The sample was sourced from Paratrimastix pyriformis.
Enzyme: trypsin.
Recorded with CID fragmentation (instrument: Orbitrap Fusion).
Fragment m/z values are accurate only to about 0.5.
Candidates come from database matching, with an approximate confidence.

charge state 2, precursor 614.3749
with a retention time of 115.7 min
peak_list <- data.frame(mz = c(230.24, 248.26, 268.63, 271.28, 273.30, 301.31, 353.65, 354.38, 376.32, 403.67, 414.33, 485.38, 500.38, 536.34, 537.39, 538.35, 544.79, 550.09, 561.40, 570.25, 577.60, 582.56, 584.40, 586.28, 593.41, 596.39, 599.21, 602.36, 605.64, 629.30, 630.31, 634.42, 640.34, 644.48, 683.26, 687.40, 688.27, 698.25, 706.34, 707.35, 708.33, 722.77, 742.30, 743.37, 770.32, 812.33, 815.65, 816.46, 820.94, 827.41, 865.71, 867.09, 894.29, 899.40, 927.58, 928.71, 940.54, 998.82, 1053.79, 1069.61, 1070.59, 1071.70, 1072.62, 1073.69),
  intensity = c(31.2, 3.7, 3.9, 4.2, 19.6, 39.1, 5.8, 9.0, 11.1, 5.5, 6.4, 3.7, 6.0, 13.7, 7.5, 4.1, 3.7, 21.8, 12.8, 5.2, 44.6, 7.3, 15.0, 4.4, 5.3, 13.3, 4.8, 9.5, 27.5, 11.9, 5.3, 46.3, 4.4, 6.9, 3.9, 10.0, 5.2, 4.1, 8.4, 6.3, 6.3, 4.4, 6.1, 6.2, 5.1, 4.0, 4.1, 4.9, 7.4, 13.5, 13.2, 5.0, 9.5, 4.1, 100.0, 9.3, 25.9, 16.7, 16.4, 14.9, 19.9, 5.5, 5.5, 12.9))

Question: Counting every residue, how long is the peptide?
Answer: Residue count: 9.

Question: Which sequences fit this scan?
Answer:
#1 [TMT6plex]-APSVWGLIR - 99%

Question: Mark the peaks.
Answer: 644.48 -> y5, 743.37 -> y6 +V, 927.58 -> y8 +PS, 301.31 -> b1 +[TMT6plex]-A, 485.38 -> b3 +PS, 584.40 -> b4 +V, 770.32 -> b5 +W, 827.41 -> b6 +G, 940.54 -> b7 +L, 1053.79 -> b8 +I, 271.28 -> y2-NH3, 273.30 -> a1, 605.64 -> precursor-H2O^2+, 928.71 -> y8 isotope

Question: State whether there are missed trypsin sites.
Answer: Missed sites: 0.

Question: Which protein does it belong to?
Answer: beta-N-acetylhexosaminidase (PAPYR_883, A0ABQ8UT37), residues 438 to 446.

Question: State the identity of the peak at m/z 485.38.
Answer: It is b3 at m/z 485.38: the first 3 residues (APS), charge 1+.

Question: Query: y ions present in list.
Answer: y5, y6 and y8.